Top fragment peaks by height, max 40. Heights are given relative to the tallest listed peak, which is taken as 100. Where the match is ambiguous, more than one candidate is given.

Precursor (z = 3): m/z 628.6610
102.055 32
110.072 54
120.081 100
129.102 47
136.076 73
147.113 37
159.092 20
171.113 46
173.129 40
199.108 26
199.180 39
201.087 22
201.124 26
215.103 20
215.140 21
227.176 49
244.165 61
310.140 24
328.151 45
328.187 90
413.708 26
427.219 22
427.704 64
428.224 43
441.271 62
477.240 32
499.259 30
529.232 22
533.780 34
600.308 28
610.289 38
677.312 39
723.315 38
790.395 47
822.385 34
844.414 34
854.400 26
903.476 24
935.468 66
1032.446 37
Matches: {"ELADYIIYIIDVSGGDK": "90%"}
Chemical formula: C86H134N18O29
Monoisotopic mass: 1882.9564 Da
Bonds covered: 5 of 16
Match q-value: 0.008
Measured neutral mass: 1882.961 Da
Stretches of unproven order: E1-I7, D11-D16
Explained peaks:
a1+	102.055
y1-H2O+	129.102
immonium Y	136.076
y1+	147.113
a2+	215.140
y10++	533.780
y7+	677.312
y8+	790.395
y9+	903.476

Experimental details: Sample conditions: organism: Phelipanche ramosa; material: seeds. The peptides come from proteins digested with trypsin. Fragmentation was carried out by HCD, with Orbitrap Exploris 240 as the instrument.